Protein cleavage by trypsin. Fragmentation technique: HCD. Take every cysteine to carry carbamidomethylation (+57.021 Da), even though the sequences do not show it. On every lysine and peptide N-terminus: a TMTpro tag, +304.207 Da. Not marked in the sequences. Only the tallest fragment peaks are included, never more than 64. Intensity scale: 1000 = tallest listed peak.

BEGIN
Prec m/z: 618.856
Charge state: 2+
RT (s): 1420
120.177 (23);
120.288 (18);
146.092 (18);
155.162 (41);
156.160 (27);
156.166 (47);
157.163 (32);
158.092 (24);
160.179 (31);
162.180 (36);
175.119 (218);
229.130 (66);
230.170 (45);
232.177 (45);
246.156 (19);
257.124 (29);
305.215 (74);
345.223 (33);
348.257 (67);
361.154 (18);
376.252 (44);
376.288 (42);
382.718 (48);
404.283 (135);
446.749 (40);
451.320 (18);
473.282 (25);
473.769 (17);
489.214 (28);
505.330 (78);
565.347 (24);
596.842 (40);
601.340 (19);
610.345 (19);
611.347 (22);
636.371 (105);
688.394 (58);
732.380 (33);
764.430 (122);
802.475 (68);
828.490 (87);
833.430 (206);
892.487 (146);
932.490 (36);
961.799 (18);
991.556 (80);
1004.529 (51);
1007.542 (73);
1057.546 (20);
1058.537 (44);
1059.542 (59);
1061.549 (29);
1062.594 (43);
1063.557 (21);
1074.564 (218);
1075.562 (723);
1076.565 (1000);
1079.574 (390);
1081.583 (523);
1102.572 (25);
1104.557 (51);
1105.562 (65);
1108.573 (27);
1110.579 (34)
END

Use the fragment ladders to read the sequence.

Precursor neutral mass is 1235.697 Da (m/z 618.856, charge state 2+).

We read the y series from the C-terminus, starting from water plus a proton (19.018):
y1 175.119: +156.101 = R
y2 246.156: +71.037 = A
y3 345.223: +99.067 = V
y4 473.282: +128.059 = Q
y5 601.340: +128.058 = Q
y6 732.380: +131.040 = M
y7 833.430: +101.050 = T
Taking the last y ion from MH+ leaves 403.27 = V with the terminal +304.21

Series: b; read from: N-terminus; start: a proton (1.007):
b1 404.283: +403.276 = V with the terminal +304.21
b2 505.330: +101.047 = T
b3 636.371: +131.041 = M
b4 764.430: +128.059 = Q
b5 892.487: +128.057 = Q
b6 991.556: +99.069 = V
b7 1062.594: +71.038 = A
What is left from the last b ion to MH+ less water: 156.10 = R

Answer: the peptide is VTMQQVAR, with calculated mass 1235.698 Da.

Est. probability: 99%
What each peak is: 175.119 is y1; 246.156 is y2; 345.223 is y3; 473.282 is y4; 601.340 is y5; 732.380 is y6; 833.430 is y7; 404.283 is b1; 505.330 is b2; 636.371 is b3; 764.430 is b4; 892.487 is b5; 991.556 is b6; 1062.594 is b7; 158.092 is y1-NH3; 229.130 is y2-NH3; 376.288 is a1; 610.345 is prec-NH3++; 361.154 is TMQ internal; 489.214 is TMQQ internal; 305.215 is tag ion